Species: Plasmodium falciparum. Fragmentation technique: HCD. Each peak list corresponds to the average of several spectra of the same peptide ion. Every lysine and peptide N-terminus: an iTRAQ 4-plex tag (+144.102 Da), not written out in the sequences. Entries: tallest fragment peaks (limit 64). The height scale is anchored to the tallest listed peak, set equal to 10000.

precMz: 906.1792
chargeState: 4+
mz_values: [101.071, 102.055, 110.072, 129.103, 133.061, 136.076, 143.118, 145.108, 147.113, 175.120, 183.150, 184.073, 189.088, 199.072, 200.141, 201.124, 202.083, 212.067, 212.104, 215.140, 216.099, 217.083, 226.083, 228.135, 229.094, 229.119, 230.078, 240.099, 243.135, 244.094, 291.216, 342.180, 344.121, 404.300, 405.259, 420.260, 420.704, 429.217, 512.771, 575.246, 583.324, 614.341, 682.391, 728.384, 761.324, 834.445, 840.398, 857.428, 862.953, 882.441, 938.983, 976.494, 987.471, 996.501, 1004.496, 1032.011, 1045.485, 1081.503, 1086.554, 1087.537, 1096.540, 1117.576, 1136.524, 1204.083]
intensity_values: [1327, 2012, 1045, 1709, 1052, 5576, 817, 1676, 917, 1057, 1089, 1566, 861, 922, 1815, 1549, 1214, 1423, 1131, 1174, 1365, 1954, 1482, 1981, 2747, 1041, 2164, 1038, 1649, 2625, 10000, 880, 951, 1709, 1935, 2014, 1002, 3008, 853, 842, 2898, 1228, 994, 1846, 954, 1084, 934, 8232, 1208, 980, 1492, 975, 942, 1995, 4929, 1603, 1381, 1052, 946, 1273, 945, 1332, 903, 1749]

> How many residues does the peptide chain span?
27 residues long.

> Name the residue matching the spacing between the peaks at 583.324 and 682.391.
It works out to 99.067, which fits valine (V) (residue mass 99.068).

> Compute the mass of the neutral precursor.
3620.688 Da, calculated as (m/z − 1.00728) × 4.

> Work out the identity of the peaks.
291.216 y1, 420.260 y2, 583.324 y3, 682.391 y4, 1045.485 y15++, 614.341 b4, 728.384 b5, 857.428 b6, 1004.496 b7, 1117.576 b8, 882.441 y13-H3PO4++, 938.983 y14-H3PO4++, 996.501 y15-H3PO4++, 1032.011 y16-H3PO4++, 1136.524 y17-NH3++, 1204.083 y19-H3PO4++, 840.398 b6-NH3, 987.471 b7-NH3, 976.494 a7, 189.088 int(SE-CO), 199.072 int(SE-H2O), 200.141 int(NI-CO), 201.124 int(IS), 215.140 int(IE-CO), 216.099 int(NE-CO), 217.083 int(SE), 226.083 int(NE-H2O), 228.135 int(NI), 229.094 int(NN), 229.119 int(DI), 243.135 int(IE), 244.094 int(NE), 101.071 Imm-Q, 102.055 Imm-E, 136.076 Imm-Y, 145.108 whole tag

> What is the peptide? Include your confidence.
IQNNNEFISEQADIENIRNS(ph)QEEVYEK (prob. 98%)

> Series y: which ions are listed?
y1, y2, y3, y4 and y15.

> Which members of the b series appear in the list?
b4, b5, b6, b7 and b8.